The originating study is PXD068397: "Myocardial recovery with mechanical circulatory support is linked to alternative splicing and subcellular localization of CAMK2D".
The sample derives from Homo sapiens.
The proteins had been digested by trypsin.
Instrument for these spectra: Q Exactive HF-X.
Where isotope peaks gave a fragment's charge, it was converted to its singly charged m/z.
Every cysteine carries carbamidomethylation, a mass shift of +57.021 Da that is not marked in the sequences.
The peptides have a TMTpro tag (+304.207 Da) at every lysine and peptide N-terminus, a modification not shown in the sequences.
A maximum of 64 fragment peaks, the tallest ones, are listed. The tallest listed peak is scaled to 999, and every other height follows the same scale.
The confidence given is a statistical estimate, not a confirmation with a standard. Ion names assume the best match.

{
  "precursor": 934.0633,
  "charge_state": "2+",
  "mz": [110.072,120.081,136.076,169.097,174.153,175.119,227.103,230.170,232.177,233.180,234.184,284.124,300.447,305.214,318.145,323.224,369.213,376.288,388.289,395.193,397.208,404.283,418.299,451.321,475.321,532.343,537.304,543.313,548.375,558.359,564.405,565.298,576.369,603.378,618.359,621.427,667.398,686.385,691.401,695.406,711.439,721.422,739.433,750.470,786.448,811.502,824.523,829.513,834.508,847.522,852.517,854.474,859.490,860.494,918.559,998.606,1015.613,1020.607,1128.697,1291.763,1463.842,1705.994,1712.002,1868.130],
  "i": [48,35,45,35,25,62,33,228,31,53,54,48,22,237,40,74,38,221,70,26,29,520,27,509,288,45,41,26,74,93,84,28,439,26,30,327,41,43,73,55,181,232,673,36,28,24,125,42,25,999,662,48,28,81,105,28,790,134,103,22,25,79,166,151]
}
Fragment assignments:
y1: 451.321
y2: 564.405
y3: 621.427
y4: 750.470
y5: 847.522
y6: 918.559
y7: 1015.613
y8: 1128.697
y9: 1291.763
y11: 1463.842
b1: 404.283
b2: 475.321
b3: 576.369
b4: 739.433
b5: 852.517
b7: 1020.607
y5-H2O: 829.513
b3-H2O: 558.359
b4-H2O: 721.422
b5-H2O: 834.508
a1: 376.288
a3: 548.375
a4: 711.439
a5: 824.523
int. PA: 169.097
int. PE: 227.103
int. PEG: 284.124
int. PAPE: 395.193
int. PEGL: 397.208
int. PAPEGL: 565.298
immonium Y: 136.076
whole tag: 305.214
Rank 1: VATYLPAPEGLK [99%]
Mods: only the fixed ones; Elemental formula: C75[13C]14H145N15[15N]4O23; Monoisotopic mass: 1866.1112 Da; Bonds covered: 11 of 11; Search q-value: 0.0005; Source protein: Tenascin (TNC, P24821); Organism: Homo sapiens; Stretches of unproven order: none